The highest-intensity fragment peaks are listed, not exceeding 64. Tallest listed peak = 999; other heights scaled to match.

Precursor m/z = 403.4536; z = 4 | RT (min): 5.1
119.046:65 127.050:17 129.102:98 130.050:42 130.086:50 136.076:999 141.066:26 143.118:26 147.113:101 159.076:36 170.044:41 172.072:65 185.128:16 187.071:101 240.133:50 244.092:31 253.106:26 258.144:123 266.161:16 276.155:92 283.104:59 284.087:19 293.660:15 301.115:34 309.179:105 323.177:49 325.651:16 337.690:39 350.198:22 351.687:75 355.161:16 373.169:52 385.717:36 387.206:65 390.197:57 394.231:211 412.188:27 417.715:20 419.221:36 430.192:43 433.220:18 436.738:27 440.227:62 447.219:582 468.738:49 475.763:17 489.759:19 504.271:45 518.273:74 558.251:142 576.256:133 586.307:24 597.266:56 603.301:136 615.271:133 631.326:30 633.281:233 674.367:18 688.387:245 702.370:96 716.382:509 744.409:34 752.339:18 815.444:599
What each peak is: 147.113 = y1 +K, 276.155 = y2 +E, 390.197 = y3 +N, 447.219 = y4 +G, 576.256 = y5 +E, 633.281 = y6 +G, 266.161 = b2 +HK, 323.177 = b5(2+) +EHI, 716.382 = b6 +A, 815.444 = b7 +V, 489.759 = b8(2+) +Y, 518.273 = b9(2+) +G, 129.102 = y1-H2O, 130.086 = y1-NH3, 258.144 = y2-H2O, 373.169 = y3-NH3, 430.192 = y4-NH3, 558.251 = y5-H2O, 615.271 = y6-H2O, 688.387 = a6, 159.076 = int GE-CO, 172.072 = int GN, 185.128 = int IA, 187.071 = int GE, 244.092 = int NE, 283.104 = int EGN-H2O, 301.115 = int EGN, 136.076 = immonium Y
Proposed peptide: HKEHIAVYGEGNEK
Confidence: very high, 99%
Calculated monoisotopic mass: 1609.7849 Da; Precursor mass error: +0.3 ppm; Share of listed intensity explained: 74%; Bond coverage: 10 of 13; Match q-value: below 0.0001; Protein match: Glutamine synthetase (SMACR_09041, A0A8S8ZJC2); Taxon: Sordaria macrospora; Neutral mass: 1609.785 Da; Residues whose order the peaks leave open: H1-K2, E3-I5

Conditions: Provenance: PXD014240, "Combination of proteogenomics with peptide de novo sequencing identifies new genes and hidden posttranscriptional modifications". Sample species: Sordaria macrospora. Conditions of this sample: strain: R19027 (wild type); genotype: wild type; genome: PRJNA391581; material: mycelium; time: 7 days; medium: BMM liquid medium; method: trypsin digestion, pH 8. Proteolysis was carried out with trypsin.